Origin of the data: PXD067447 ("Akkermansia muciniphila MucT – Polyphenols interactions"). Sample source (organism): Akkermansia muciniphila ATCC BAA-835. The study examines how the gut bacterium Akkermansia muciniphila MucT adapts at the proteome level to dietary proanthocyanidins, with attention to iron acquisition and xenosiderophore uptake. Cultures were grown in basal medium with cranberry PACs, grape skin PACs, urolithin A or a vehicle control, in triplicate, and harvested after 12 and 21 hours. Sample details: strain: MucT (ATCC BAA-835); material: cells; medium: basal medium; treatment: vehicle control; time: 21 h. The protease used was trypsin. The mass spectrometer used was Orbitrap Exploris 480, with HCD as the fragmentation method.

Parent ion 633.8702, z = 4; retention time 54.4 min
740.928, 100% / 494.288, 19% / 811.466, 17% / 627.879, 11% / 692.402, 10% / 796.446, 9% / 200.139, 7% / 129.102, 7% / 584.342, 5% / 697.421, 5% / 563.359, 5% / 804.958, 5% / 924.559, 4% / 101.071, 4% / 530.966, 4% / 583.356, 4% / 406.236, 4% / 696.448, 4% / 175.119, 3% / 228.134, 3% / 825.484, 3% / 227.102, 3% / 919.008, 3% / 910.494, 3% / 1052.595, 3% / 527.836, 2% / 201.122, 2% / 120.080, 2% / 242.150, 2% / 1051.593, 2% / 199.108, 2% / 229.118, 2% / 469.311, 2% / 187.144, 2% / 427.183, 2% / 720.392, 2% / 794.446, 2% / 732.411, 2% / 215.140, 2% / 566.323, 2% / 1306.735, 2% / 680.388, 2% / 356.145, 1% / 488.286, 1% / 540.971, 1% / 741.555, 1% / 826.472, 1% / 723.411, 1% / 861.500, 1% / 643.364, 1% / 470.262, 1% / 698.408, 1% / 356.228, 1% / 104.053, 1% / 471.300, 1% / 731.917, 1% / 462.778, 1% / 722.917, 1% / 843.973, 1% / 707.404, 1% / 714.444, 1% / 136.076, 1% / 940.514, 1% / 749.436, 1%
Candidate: NIKNLLDLQPEEAIAAILRLER (confident)
Precursor error: +3.2 ppm
Share of listed intensity explained: 82%
Protein's organism: Akkermansia muciniphila
Order not shown by the fragments: N1-I2, N4-L5, A15-E21
Peak annotations: y1 175.119; y8++ 471.300; y9++ 527.836; y10++ 563.359; y11++ 627.879; y12++ 692.402; y13++ 740.928; y13+++ 494.288; y14++ 804.958; y15++ 861.500; y16++ 919.008; b2 228.134; b3 356.228; b5 583.356; b6 696.448; b7 811.466; b7++ 406.236; b8 924.559; b8++ 462.778; b9 1052.595; b14++ 796.446; y13-H2O++ 731.917; y13-NH3++ 732.411; y16-NH3++ 910.494; b5-NH3 566.323; b7-NH3 794.446; a2 200.139; internal PE-CO 199.108; internal LD-CO 201.122; internal PE 227.102; internal LD 229.118; internal LQ 242.150; internal PEE 356.145; internal PEEA 427.183; internal IKNL 469.311; internal LDLQ 470.262; immonium Q 101.071